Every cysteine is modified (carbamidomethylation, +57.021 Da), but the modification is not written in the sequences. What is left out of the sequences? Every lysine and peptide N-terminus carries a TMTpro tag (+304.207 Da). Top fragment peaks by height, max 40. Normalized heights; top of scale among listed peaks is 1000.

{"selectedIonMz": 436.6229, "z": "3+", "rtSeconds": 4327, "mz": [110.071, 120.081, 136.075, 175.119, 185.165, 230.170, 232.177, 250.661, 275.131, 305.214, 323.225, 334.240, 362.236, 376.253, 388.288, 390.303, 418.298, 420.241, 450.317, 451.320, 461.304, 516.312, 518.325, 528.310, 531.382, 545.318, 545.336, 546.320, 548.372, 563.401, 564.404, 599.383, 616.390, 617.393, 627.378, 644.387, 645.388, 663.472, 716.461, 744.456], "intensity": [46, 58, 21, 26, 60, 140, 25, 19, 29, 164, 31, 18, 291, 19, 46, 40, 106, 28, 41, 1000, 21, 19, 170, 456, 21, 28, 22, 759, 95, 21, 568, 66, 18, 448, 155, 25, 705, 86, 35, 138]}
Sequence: GPSVVLK, probability 0.99
PTMs: only the fixed ones
Molecular formula: C48[13C]14H108N10[15N]4O15
Mass error: -0.1 ppm
Share of listed intensity explained: 82%
Bonds covered: 5 of 6
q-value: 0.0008
Protein's organism: Mus musculus
Peak identities: {"y1": 451.320, "y2": 564.404, "y3": 663.472, "b1": 362.236, "b3": 546.320, "b4": 645.388, "b5": 744.456, "b3-H2O": 528.310, "b4-H2O": 627.378, "a1": 334.240, "a3": 518.325, "a4": 617.393, "a5": 716.461, "cleaved tag": 305.214}

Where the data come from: The sample is from Mus musculus. Experimental condition: material: chondrocytes; extract: total protein (unenriched); fraction: 02. Enzymatic digestion was performed using trypsin. Data acquired on Orbitrap Fusion Lumos.